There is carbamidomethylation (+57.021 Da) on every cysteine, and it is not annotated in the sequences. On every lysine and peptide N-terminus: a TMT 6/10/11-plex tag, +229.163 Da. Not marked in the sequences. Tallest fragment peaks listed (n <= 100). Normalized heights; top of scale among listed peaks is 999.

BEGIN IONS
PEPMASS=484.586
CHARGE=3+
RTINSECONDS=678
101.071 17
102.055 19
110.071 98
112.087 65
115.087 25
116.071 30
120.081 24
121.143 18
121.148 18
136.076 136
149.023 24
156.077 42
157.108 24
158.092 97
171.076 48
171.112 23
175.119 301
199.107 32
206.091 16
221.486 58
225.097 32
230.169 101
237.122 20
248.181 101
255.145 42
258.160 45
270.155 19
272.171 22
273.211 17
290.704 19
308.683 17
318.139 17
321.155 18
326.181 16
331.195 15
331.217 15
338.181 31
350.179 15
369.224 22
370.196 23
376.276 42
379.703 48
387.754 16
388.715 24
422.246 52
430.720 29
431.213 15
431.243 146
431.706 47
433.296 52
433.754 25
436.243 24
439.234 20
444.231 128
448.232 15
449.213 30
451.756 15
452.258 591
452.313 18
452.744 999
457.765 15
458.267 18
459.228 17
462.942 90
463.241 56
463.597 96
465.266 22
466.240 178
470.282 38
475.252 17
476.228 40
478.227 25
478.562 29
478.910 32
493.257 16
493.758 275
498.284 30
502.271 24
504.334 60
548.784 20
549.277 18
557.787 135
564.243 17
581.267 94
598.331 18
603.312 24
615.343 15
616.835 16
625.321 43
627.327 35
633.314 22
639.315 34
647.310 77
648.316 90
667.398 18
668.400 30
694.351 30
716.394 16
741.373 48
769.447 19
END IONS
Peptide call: ERENLDQYR - 99%
Chemical formula: C58[13C]4H99N18[15N]O21 | Matched intensity: 32% | Bonds covered: 6 of 8 | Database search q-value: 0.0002 | Residues the ladder does not order: E1-R2, E3-N4
Matched peaks:
  101.071 immonium Q
  102.055 immonium E
  112.087 immonium R-NH3
  136.076 immonium Y
  157.108 y_1-H2O
  158.092 y_1-NH3
  175.119 y_1
  230.169 whole tag
  258.160 b_2++
  321.155 y_2-NH3
  331.217 a_1
  338.181 y_2
  379.703 b_4++
  436.243 b_5++
  448.232 y_3-H2O
  449.213 y_3-NH3
  466.240 y_3
  478.910 p-NH3+++
  493.758 b_6++
  498.284 b_2-NH3
  548.784 b_7-H2O++
  549.277 b_7-NH3++
  557.787 b_7++
  564.243 y_4-NH3
  581.267 y_4
  627.327 b_3-NH3
  639.315 b_8++
  694.351 y_5
  741.373 b_4-NH3

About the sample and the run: The sample under study is from Oceanidesulfovibrio marinus. Conditions of this sample: run type: fraction series; strain: CS1; material: cells. Digest: trypsin. Instrument: Q Exactive Plus, HCD.